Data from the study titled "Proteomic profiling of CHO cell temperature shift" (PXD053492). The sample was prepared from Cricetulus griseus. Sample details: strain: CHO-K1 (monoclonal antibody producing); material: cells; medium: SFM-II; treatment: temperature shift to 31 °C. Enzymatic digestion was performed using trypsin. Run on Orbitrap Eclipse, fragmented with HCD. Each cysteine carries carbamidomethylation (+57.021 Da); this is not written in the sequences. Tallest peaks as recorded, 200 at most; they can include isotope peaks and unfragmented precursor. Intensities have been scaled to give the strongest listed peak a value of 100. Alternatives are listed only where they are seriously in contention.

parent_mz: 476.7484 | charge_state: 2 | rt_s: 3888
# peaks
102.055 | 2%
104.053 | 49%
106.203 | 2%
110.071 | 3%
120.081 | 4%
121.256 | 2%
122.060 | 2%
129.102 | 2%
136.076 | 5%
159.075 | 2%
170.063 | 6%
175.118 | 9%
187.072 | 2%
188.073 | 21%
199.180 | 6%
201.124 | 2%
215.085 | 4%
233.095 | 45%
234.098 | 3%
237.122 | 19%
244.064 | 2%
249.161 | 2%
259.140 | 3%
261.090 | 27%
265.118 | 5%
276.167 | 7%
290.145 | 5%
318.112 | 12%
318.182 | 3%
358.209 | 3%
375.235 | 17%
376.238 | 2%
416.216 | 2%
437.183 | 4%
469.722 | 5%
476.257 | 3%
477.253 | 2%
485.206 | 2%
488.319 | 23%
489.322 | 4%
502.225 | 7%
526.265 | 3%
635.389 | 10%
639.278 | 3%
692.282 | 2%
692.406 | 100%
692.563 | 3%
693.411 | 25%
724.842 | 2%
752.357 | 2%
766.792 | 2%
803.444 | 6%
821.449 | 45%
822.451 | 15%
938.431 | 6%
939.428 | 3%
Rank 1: MEGFIVTR
Probability correct: 99%
PTMs: none; Calculated monoisotopic mass: 951.4848 Da; Explained intensity: 76%; Observed mass: 951.482 Da
Annotated peaks: 102.06 [imm(E)], 104.05 [imm(M)], 120.08 [imm(F)], 159.08 [EG-28 internal], 175.12 [y1], 187.07 [EG internal], 201.12 [VT internal], 233.10 [a2], 234.10 [a2 M+1], 259.14 [y2-17], 261.09 [b2], 276.17 [y2], 318.11 [b3], 318.18 [GFI internal], 358.21 [y3-17], 375.24 [y3], 376.24 [y3 M+1], 488.32 [y4], 489.32 [y4 M+1], 635.39 [y5], 692.41 [y6], 693.41 [y6 M+1], 803.44 [y7-18], 821.45 [y7], 822.45 [y7 M+1]